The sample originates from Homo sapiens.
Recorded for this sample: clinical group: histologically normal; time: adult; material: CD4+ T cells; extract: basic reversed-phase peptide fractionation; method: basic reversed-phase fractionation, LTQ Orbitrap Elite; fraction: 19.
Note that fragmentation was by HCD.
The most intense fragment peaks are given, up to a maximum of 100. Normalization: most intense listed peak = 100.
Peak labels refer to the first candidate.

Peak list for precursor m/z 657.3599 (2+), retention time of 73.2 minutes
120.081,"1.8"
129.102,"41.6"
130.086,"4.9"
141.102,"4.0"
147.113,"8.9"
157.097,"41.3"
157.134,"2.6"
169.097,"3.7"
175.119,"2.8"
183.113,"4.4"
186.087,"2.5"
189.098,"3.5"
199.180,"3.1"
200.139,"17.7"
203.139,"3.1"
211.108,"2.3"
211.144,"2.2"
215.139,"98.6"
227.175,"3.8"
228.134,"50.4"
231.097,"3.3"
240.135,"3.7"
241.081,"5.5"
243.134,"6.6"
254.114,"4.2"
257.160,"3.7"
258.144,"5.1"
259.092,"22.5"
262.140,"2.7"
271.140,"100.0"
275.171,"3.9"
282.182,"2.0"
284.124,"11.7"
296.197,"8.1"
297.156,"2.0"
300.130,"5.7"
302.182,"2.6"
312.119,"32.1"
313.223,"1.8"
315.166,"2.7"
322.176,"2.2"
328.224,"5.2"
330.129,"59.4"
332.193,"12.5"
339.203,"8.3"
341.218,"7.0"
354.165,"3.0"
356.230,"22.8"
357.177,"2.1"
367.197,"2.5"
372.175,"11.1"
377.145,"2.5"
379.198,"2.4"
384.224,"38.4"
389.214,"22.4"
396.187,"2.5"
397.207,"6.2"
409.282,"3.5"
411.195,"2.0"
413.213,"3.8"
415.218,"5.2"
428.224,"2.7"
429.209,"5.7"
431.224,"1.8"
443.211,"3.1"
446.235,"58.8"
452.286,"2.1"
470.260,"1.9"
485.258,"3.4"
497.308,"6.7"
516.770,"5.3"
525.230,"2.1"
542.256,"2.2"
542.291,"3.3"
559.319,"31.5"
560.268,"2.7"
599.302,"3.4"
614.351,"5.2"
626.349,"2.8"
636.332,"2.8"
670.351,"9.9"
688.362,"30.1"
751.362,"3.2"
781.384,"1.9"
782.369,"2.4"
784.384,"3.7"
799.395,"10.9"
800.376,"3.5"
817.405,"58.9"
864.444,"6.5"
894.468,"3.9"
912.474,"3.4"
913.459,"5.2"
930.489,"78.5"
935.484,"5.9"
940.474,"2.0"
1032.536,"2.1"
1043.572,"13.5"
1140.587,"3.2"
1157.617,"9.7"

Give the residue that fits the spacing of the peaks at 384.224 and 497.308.
Spacing 113.084 -> leucine or isoleucine (L/I), residue mass 113.084.

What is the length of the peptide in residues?
It has 12 residues.

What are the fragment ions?
271.140 [b2], 215.139 [internal LE-28], 930.489 [y9], 817.405 [y8], 446.235 [y5], 228.134 [internal NI], 129.102 [a1], 157.097 [b1], 384.224 [b3], 559.319 [y6], 688.362 [y7], 356.230 [a3], 259.092 [internal EE], 389.214 [y4], 200.139 [internal NI-28], 1043.572 [y10], 332.193 [y3], 372.175 [internal LEE], 799.395 [y8-18], 670.351 [y7-18], 1157.617 [y11], 147.113 [y1], 341.218 [internal NIL], 497.308 [b4], 243.134 [internal LE], 429.209 [y5-17], 300.130 [internal GGGQ], 241.081 [internal EE-18], 913.459 [y9-17], 258.144 [y2-17], 130.086 [y1-17], 254.114 [b2-17], 275.171 [y2], 227.175 [internal IL], 257.160 [y2-18], 800.376 [y8-17], 912.474 [y9-18], 485.258 [internal ILEE], 542.291 [y6-17], 231.097 [internal EE-28], 1140.587 [y11-17], 199.180 [internal IL-28], 354.165 [internal LEE-18], 626.349 [b5], 315.166 [y3-17], 367.197 [b3-17], 186.087 [internal GQ], 357.177 [internal EIGG], 470.260 [internal NILE]

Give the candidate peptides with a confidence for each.
[Carbamyl]-LNILEEIGGGQK [0.99]

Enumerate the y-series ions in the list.
y1, y2, y3, y4, y5, y6, y7, y8, y9, y10 and y11.